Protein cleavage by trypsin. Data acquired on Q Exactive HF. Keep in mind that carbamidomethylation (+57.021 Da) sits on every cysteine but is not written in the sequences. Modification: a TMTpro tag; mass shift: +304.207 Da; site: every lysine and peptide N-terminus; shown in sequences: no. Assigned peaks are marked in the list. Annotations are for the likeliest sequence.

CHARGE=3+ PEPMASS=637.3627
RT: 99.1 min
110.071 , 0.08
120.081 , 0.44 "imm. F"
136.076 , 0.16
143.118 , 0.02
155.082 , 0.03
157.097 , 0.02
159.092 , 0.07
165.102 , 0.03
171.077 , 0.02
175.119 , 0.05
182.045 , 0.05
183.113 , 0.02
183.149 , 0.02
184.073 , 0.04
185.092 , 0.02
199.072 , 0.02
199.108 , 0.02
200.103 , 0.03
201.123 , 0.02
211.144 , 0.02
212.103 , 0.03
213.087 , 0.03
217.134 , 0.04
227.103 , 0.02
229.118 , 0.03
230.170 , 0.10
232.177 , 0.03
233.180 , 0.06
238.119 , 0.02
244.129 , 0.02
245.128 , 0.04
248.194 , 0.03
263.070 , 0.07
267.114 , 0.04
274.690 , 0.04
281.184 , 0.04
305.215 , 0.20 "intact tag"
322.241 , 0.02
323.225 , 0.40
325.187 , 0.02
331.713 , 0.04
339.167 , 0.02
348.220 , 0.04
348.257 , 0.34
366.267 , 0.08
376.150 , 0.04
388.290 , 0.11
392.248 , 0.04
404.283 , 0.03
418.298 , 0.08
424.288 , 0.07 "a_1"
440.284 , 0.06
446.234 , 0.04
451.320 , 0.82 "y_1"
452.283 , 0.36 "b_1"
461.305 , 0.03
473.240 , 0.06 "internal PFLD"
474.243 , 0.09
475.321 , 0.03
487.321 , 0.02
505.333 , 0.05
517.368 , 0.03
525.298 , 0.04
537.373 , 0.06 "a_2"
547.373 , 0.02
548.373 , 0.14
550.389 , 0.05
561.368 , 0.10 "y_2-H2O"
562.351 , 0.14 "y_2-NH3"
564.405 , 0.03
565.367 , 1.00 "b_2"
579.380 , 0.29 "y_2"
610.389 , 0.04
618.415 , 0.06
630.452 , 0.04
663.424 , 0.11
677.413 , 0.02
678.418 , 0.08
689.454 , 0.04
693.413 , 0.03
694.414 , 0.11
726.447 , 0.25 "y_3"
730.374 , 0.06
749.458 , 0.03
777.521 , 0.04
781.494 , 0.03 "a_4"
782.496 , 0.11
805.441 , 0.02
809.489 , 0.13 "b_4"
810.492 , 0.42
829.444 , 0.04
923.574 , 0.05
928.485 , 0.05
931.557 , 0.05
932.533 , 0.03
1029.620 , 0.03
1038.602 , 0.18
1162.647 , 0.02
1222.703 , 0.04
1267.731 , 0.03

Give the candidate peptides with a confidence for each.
{"FLPFLDM(+15.99)FQK": 0.99}